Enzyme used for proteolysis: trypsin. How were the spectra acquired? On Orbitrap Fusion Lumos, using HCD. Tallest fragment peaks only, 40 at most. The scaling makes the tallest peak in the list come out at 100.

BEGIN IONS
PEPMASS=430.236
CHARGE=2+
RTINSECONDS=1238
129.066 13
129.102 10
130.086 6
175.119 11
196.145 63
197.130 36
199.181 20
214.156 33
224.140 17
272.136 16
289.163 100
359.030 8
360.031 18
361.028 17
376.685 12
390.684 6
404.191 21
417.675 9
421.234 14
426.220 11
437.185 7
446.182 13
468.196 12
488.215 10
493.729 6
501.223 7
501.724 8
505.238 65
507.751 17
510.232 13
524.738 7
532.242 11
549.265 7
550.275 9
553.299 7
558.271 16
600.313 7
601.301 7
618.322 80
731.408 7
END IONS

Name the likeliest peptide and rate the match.
QILTDNR (high)

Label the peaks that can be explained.
289.163 is y2; 618.322 is y5; 505.238 is y4; 214.156 is a2; 404.191 is y3; 224.140 is b2-H2O; 272.136 is y2-NH3; 421.234 is prec-H2O^2+; 175.119 is y1; 488.215 is y4-NH3; 601.301 is y5-NH3; 600.313 is y5-H2O; 731.408 is y6; 553.299 is b5-H2O

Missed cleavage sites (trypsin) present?
Missed sites: 0.

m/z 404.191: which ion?
It is y3 at m/z 404.191: the last 3 residues (DNR), charge 1+.

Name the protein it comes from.
Allophycocyanin alpha chain (apcA, P59856, Pyropia yezoensis), residues 41 to 47; number of other genes with the same peptide: 1.

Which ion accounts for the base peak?
m/z 289.163: y2, the last 2 residues (NR), charge 1+.